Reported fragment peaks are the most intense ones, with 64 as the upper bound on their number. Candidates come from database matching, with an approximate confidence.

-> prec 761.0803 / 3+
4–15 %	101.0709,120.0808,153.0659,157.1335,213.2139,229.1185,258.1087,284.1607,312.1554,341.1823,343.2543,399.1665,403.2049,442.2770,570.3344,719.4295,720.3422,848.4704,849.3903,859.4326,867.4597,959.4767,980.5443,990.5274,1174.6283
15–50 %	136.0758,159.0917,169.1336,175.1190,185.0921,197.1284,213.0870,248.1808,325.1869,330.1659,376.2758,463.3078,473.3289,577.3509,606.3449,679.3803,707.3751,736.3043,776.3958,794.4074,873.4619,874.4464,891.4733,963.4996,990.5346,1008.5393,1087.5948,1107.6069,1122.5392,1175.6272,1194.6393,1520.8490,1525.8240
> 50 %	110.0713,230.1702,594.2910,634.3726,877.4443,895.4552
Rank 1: (tmt)-FGC(cam)ISTLVSPVQEGNSK(tmt) - 0.99
Modifications: a TMT 6/10/11-plex tag on the N-terminus, carbamidomethylation on C3 and a TMT 6/10/11-plex tag on K17 | Explained intensity: 63% | Bonds covered: 13 of 16 | Taxon: Homo sapiens | Measured neutral mass: 2280.219 Da | Order not shown by the fragments: F1-C3, Q12-E13
Ion assignments:
mz,ion
376.2758,y1
463.3078,y2
577.3509,y3
634.3726,y4
891.4733,y6
990.5346,y7
1087.5948,y8
1174.6283,y9
594.2910,b3
707.3751,b4
794.4074,b5
895.4552,b6
1008.5393,b7
1107.6069,b8
1194.6393,b9
873.4619,y6-H2O
874.4464,y6-NH3
776.3958,b5-H2O
877.4443,b6-H2O
990.5274,b7-H2O
679.3803,a4
867.4597,a6
980.5443,a7
169.1336,int. PV-CO
185.0921,int. SP
197.1284,int. PV
258.1087,int. QE
284.1607,int. VSP
325.1869,int. PVQ
101.0709,Imm-Q
120.0808,Imm-F
230.1702,tag ion
1175.6272,y9 isotope

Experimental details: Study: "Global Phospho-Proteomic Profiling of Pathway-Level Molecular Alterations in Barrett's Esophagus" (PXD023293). The biological material was derived from Homo sapiens. Sample details: material: esophageal biopsy; multiplexed: Barrett's esophagus, paired adjacent normal and non-Barrett's control biopsies. Proteins were subjected to digestion with trypsin. Mass spectrometer used: Q Exactive HF-X. Processing: isotope clusters collapsed and converted to charge 1; other peaks left as measured.